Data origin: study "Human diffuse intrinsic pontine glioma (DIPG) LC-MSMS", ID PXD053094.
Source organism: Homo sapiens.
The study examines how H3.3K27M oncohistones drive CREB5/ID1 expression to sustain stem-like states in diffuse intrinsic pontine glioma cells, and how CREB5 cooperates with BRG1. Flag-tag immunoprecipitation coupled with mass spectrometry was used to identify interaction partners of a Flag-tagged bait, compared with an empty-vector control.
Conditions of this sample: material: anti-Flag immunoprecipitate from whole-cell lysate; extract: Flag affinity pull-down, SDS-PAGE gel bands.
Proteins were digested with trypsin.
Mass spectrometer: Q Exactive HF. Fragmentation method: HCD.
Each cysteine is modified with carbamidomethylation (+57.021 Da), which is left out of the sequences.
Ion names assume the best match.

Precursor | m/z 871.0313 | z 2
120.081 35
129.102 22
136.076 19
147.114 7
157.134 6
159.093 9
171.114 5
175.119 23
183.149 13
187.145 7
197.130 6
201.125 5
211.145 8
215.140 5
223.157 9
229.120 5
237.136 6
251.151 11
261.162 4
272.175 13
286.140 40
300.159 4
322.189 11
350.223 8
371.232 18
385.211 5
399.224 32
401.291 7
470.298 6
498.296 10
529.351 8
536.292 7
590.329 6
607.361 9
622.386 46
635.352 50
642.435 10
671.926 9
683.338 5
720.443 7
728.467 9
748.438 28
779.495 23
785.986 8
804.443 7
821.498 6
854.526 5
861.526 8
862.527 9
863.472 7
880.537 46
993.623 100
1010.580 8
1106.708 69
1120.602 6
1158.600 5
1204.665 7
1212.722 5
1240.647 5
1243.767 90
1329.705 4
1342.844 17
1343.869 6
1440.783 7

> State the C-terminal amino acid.
Arginine, symbol R.

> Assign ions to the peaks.
mz,ion
175.119,y_1+
401.291,y_3+
529.351,y_4+
642.435,y_5+
779.495,y_6+
880.537,y_7+
993.623,y_8+
1106.708,y_9+
1243.767,y_10+
622.386,y_10++
1342.844,y_11+
671.926,y_11++
728.467,y_12++
785.986,y_13++
821.498,y_14++
171.114,b_2+
286.140,b_3+
399.224,b_4+
498.296,b_5+
635.352,b_6+
748.438,b_7+
861.526,b_8+
1212.722,b_11+
371.232,a_4+
470.298,a_5+
607.361,a_6+
720.443,a_7+
862.527,prec-NH3++
187.145,internal LT-CO
197.130,internal LT-H2O
201.125,internal DL-CO
215.140,internal LT
223.157,internal HI-CO
229.120,internal DL
237.136,internal VH
251.151,internal HI
300.159,internal ADL
350.223,internal LVH

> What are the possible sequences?
VADLVHILTHLQLLR
Match confidence: 99%
Lower-ranked matches: none in contention

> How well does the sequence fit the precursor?
The calculated value is m/z 871.0278, and the resulting error is +4.0 ppm.

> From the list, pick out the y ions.
y1, y3, y4, y5, y6, y7, y8, y9, y10, y11, y12, y13 and y14.

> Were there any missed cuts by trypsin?
Count: 0.